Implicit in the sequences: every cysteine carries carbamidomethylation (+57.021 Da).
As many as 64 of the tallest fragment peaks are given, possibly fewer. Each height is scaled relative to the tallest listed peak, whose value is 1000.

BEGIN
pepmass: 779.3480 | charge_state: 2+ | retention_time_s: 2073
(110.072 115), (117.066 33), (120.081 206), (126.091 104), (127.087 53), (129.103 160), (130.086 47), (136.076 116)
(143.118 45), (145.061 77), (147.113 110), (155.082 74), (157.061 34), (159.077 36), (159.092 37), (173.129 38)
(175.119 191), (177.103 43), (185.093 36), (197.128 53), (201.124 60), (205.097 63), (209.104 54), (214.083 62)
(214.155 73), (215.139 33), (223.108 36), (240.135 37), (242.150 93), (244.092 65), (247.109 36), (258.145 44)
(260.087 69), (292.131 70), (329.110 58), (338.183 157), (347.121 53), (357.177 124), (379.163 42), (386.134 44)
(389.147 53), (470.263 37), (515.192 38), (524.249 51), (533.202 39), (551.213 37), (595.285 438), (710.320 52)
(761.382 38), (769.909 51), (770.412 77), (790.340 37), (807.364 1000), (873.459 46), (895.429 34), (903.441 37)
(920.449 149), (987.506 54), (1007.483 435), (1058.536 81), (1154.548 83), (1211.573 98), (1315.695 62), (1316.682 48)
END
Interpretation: GSSDGFSLPDAGEYR
Estimated probability: 0.99
Formula: C66H96N18O26
Theoretical neutral mass: 1556.6743 Da
Intensity explained: 63%
Bond coverage: 10 of 14
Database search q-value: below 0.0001
Annotation:
807.364  y7
595.285  y5
1007.483  y9
120.081  imm. F
175.119  y1
338.183  y2
920.449  y8
136.076  imm. Y
1211.573  y11
1154.548  y10
145.061  b2
292.131  GFS internal
260.087  SDG internal
244.092  DAG internal
205.097  GF internal
214.083  b3-18
201.124  SL internal
329.110  b4-18
347.121  b4
524.249  y4
386.134  b5-18
177.103  GF-28 internal
533.202  b6-18
173.129  SL-28 internal
790.340  y7-17
551.213  b6
117.066  a2

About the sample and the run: Protease for the digest: trypsin. Acquisition instrument: Q Exactive HF.